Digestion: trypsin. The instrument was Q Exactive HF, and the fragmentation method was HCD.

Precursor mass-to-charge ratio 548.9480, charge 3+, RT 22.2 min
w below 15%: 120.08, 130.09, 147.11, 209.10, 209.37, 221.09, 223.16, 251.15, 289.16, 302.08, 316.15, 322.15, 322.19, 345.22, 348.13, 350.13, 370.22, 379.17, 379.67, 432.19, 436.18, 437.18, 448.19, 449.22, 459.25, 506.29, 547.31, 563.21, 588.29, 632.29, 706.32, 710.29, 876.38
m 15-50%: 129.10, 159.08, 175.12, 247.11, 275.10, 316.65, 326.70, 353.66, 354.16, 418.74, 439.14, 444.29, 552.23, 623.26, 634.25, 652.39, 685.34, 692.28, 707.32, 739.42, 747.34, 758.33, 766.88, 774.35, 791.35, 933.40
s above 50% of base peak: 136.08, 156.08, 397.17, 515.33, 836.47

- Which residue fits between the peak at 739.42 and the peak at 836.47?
  The spacing comes out at 97.05. That corresponds to proline (P), residue mass 97.05.

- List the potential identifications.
  (+26)-DC(cam)HLASVPSHAVVAR
Confidence: probable, 85%
Lower-ranked matches: none in contention

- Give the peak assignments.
  y1 175.12; b2 302.08; int(HLA) 322.19; y6^2 326.70; y3 345.22; y7^2 370.22; y8^2 418.74; b3 439.14; y4 444.29; y5 515.33; y11^2 547.31; b4 552.23; b5 623.26; y6 652.39; b6-18 692.28; b6 710.29; y7 739.42; b7-18 791.35; y8 836.47

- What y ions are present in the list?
  y1, y3, y4, y5, y6, y7, y8 and y11.

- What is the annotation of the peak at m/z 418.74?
  The peak at m/z 418.74 belongs to y8^2, i.e. the last 8 residues (PSHAVVAR), charge 2+.

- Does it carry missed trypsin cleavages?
  Count: 0.

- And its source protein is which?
  Serotransferrin (TF, A0A452RUE7, Ursus americanus), residues 265 to 279 (shared; other genes: 2).